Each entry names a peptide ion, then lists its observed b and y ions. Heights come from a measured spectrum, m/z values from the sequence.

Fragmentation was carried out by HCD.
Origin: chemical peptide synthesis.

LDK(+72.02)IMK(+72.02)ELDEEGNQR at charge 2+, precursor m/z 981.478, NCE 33
175.12; 49 "y1" | 229.12; 6 "b2" | 429.23; 100 "b3" |
474.24; 23 "y4" | 542.32; 12 "b4" | 603.28; 19 "y5" |
732.33; 34 "y6" | 847.35; 32 "y7" | 960.44; 38 "y8" |
1089.48; 46 "y9" | 1289.60; 55 "y10" | 1420.64; 67 "y11" |
1533.72; 20 "y12"

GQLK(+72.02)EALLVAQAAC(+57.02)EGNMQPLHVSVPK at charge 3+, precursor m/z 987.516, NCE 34
147.11; 49 "y1" | 186.09; 16 "b2" | 244.17; 13 "y2" |
299.17; 17 "b3" | 343.23; 100 "y3" | 968.97; 17 "y18²⁺" |
1216.61; 43 "b22²⁺"

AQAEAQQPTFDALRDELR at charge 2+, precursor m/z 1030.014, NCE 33
175.12; 92 "y1" | 200.10; 62 "b2" | 271.14; 33 "b3" |
288.20; 99 "y2" | 400.18; 36 "b4" | 417.25; 67 "y3" |
471.22; 26 "b5" | 532.27; 19 "y4" | 599.28; 28 "b6" |
666.85; 27 "y11²⁺" | 727.34; 29 "b7" | 730.88; 14 "y12²⁺" |
830.43; 77 "y14²⁺" | 872.49; 100 "y7" | 894.95; 14 "y15²⁺" |
930.47; 27 "y16²⁺" | 987.52; 21 "y8" | 1187.53; 14 "b11" |
1332.69; 33 "y11" | 1527.76; 10 "b14" | 1642.78; 55 "b15" |
1771.82; 39 "b16" | 1884.91; 11 "b17"

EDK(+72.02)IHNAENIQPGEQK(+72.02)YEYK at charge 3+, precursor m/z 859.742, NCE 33
147.11; 9 "y1" | 310.18; 14 "y2" | 439.22; 3 "y3" |
445.19; 9 "b3" | 562.25; 7 "b9²⁺" | 602.28; 14 "y4" |
607.29; 39 "y9²⁺" | 618.80; 3 "b10²⁺" | 695.34; 7 "b5" |
802.40; 10 "y5" | 809.38; 10 "b6" | 880.42; 11 "b7" |
930.46; 7 "y6" | 1009.46; 21 "b8" | 1010.47; 9 "y16²⁺" |
1059.50; 4 "y7" | 1116.52; 17 "y8" | 1123.50; 48 "b9" |
1213.57; 100 "y9" | 1236.59; 17 "b10" | 1341.63; 4 "y10" |
1364.64; 9 "b11"

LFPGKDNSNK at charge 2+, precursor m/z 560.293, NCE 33
147.11; 47 "y1" | 859.43; 100 "y8" | 859.43; 100 "b8" |
1006.50; 53 "y9"

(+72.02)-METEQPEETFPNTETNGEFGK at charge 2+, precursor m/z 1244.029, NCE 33
204.13; 9 "y2" | 351.20; 15 "y3" | 537.27; 14 "y5" |
651.31; 7 "y6" | 752.36; 19 "y7" | 881.40; 7 "y8" |
982.45; 9 "y9" | 1096.49; 7 "y10" | 1193.54; 100 "y11" |
1340.61; 17 "y12" | 1441.66; 9 "y13" | 1796.80; 26 "y16"

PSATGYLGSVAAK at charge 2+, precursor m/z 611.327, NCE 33
147.11; 30 "y1" | 185.09; 52 "b2" | 218.15; 22 "y2" |
256.13; 28 "b3" | 289.19; 32 "y3" | 357.18; 18 "b4" |
388.26; 14 "y4" | 414.20; 5 "b5" | 475.29; 11 "y5" |
483.77; 2 "y10²⁺" | 532.31; 53 "y6" | 577.26; 10 "b6" |
645.39; 40 "y7" | 690.35; 2 "b7" | 747.37; 3 "b8" |
834.40; 6 "b9" | 865.48; 71 "y9" | 966.53; 58 "y10" |
1004.50; 2 "b11" | 1037.56; 62 "y11" | 1124.59; 100 "y12"

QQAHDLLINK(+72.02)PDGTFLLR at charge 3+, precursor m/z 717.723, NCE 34
175.12; 17 "y1" | 257.12; 1 "b2" | 288.20; 5 "y2" |
347.17; 2 "b6²⁺" | 401.29; 2 "y3" | 403.71; 2 "b7²⁺" |
459.76; 10 "y8²⁺" | 460.25; 9 "b8²⁺" | 465.22; 2 "b4" |
548.36; 3 "y4" | 559.81; 3 "y9²⁺" | 580.25; 3 "b5" |
617.33; 6 "b10²⁺" | 649.40; 4 "y5" | 693.33; 10 "b6" |
706.42; 30 "y6" | 806.42; 18 "b7" | 821.45; 18 "y7" |
918.50; 100 "y8" | 919.50; 50 "b8" | 1033.54; 14 "b9" |
1118.62; 9 "y9" | 1232.66; 6 "y10" | 1233.66; 7 "b10"

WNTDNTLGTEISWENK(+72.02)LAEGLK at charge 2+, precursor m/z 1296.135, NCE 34
147.11; 48 "y1" | 301.13; 38 "b2" | 317.22; 43 "y3" |
446.26; 62 "y4" | 517.30; 66 "y5" | 630.38; 82 "y6" |
1073.58; 43 "y9" | 1259.66; 35 "y10" | 1346.70; 100 "y11"

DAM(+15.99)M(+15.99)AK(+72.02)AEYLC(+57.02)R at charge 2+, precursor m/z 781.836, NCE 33
175.12; 100 "y1" | 187.07; 9 "b2" | 334.11; 18 "b3" |
552.18; 10 "b5" | 611.30; 10 "y4" | 740.34; 10 "y5" |
1082.53; 16 "y8"

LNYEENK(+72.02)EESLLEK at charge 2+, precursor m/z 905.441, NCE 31
147.11; 35 "y1" | 228.13; 100 "b2" | 276.16; 37 "y2" |
389.24; 22 "y3" | 391.20; 29 "b3" | 424.22; 1 "y7²⁺" |
502.32; 14 "y4" | 520.24; 3 "b4" | 581.30; 14 "y9²⁺" |
589.36; 17 "y5" | 649.28; 5 "b5" | 710.35; 4 "y11²⁺" |
718.40; 28 "y6" | 791.88; 4 "y12²⁺" | 832.39; 2 "b13²⁺" |
847.44; 27 "y7" | 963.44; 5 "b7" | 1047.56; 10 "y8" |
1092.48; 7 "b8" | 1161.60; 21 "y9" | 1290.64; 21 "y10" |
1419.68; 9 "y11" | 1582.75; 17 "y12"

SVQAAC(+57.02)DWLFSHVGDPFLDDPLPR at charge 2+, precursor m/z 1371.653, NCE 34
175.12; 14 "y1" | 272.17; 7 "y2" | 315.17; 9 "b3" |
386.20; 6 "b4" | 482.31; 100 "y4" | 597.34; 7 "y5" |
712.36; 3 "y6" | 1069.57; 37 "y9" | 1241.62; 5 "y11" |
1340.68; 4 "y12"

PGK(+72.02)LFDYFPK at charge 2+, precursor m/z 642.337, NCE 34
147.11; 18 "y1" | 155.08; 7 "b2" | 244.17; 100 "y2" |
355.20; 57 "b3" | 391.23; 14 "y3" | 468.28; 19 "b4" |
554.30; 13 "y4" | 565.30; 1 "y8²⁺" | 615.35; 12 "b5" |
669.32; 7 "y5" | 730.38; 23 "b6" | 816.39; 20 "y6" |
893.44; 8 "b7" | 929.48; 19 "y7" | 1040.51; 3 "b8" |
1129.59; 7 "y8" | 1186.61; 24 "y9"